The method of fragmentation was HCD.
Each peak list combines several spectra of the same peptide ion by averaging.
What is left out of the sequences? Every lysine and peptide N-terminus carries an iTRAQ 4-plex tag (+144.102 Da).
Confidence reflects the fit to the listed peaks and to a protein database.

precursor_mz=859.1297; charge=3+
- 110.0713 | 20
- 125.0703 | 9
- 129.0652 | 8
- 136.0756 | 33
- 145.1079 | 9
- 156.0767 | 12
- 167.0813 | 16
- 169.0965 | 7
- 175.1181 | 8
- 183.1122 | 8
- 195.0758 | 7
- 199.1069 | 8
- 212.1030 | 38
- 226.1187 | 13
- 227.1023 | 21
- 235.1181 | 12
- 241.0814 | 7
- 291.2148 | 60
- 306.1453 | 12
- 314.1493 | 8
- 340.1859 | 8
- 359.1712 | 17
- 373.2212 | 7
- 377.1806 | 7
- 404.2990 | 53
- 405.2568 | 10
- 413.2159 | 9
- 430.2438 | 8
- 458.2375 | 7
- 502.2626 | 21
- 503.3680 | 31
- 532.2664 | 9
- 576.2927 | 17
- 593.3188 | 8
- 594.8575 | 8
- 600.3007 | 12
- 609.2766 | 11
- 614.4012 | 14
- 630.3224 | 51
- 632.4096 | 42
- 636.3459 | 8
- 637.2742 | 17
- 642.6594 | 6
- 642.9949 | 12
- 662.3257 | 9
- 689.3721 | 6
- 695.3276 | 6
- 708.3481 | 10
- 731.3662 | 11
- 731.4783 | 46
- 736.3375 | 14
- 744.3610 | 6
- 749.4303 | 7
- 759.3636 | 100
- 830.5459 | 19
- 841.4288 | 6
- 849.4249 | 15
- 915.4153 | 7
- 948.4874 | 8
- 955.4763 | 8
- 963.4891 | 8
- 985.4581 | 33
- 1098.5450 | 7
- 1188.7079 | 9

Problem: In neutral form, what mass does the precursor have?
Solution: A neutral mass of 2574.367 Da follows from (m/z − 1.00728) × 3.

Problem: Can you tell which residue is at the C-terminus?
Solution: K (lysine).

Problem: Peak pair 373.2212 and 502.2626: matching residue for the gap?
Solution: The gap amounts to 129.0414; the matching residue is glutamate (E) at residue mass 129.0426.

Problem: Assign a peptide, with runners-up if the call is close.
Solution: VEEQEPELTSTPNFVVEVIK (prob. 0.99)

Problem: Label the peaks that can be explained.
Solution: 145.1079: cleaved tag, 199.1069: internal TP, 212.1030: internal PN, 227.1023: internal EP, 291.2148: y(1), 340.1859: internal PEL, 359.1712: internal PNF, 373.2212: b(2), 404.2990: y(2), 458.2375: internal PNFV, 502.2626: b(3), 503.3680: y(3), 594.8575: y(9)++, 614.4012: y(4)-H2O, 630.3224: b(4), 632.4096: y(4), 731.3662: a(5), 731.4783: y(5), 759.3636: b(5), 830.5459: y(6), 985.4581: b(7), 1098.5450: b(8), 1188.7079: y(9)

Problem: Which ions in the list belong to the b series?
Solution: b2, b3, b4, b5, b7 and b8.

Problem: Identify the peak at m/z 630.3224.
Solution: The ion b(4) gives the peak at m/z 630.3224; it corresponds to the first 4 residues (VEEQ), charge 1+.

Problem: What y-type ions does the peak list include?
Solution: y1, y2, y3, y4, y5, y6 and y9.